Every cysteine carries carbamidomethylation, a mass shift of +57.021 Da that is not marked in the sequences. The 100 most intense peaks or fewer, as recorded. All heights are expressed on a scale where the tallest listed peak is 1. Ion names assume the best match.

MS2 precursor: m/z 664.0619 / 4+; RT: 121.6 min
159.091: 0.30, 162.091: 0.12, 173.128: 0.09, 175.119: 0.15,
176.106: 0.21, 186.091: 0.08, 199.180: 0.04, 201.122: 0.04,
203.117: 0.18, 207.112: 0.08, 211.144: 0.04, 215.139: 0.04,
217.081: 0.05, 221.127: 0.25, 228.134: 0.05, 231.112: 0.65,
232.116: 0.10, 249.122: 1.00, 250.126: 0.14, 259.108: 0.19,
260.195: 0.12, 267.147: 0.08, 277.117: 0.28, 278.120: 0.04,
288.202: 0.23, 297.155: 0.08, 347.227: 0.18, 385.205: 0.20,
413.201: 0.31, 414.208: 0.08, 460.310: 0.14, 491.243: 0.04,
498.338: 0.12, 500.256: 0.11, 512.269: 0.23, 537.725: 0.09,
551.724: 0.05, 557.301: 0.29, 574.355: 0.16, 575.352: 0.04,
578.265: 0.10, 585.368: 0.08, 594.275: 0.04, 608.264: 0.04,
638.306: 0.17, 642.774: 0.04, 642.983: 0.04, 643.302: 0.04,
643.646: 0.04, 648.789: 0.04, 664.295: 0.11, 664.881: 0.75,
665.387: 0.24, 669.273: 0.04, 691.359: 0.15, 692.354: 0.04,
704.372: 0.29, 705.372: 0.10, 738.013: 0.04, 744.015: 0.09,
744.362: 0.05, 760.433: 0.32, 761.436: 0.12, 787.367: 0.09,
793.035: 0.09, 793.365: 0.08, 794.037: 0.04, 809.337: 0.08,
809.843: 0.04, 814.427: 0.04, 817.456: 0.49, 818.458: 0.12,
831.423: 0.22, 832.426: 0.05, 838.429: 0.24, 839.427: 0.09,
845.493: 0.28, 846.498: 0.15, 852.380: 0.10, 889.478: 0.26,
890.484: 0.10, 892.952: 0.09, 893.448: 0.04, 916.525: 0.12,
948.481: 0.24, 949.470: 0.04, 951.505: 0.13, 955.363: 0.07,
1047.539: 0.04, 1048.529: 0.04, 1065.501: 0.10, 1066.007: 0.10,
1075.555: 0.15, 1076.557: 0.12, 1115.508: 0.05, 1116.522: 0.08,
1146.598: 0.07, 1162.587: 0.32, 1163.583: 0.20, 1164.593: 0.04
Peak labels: 260.195 y2 +IK, 347.227 y3 +S, 460.310 y4 +L, 574.355 y5 +N, 760.433 y6 +W, 889.478 y7 +E, 1075.555 y8 +W, 1162.587 y9 +S, 1115.508 y18 2+, 744.015 y18 3+, 793.035 y19 3+ +F, 277.117 b2 +(ac)-SF, 259.108 b2-H2O, 249.122 a2, 159.091 imm(W), 250.126 a2 13C, 278.120 b2 13C, 761.436 y6 13C, 793.365 y19 3+ 13C, 890.484 y7 13C, 1076.557 y8 13C, 1163.583 y9 13C, 1164.593 y9 13C2
Likeliest peptide: (ac)-SFFTDDDKQDHLSWEWNLSIK (prob. 99%)
Molecular formula: C121H169N29O39; Monoisotopic mass: 2652.2132 Da; Error: +2.0 ppm; Intensity explained: 32%; Cleavages seen: 10 of 20; Protein match: Rho GDP-dissociation inhibitor 2 (ARHGDIB, P52566); Neutral mass: 2652.218 Da

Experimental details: Origin (species): Homo sapiens. Experimental condition: material: monocyte culture supernatant (secretome); method: SDS-PAGE in-gel digest, nanoLC-MS/MS Q Exactive HCD, label-free. The peptides come from proteins digested with trypsin. Dissociation method: HCD.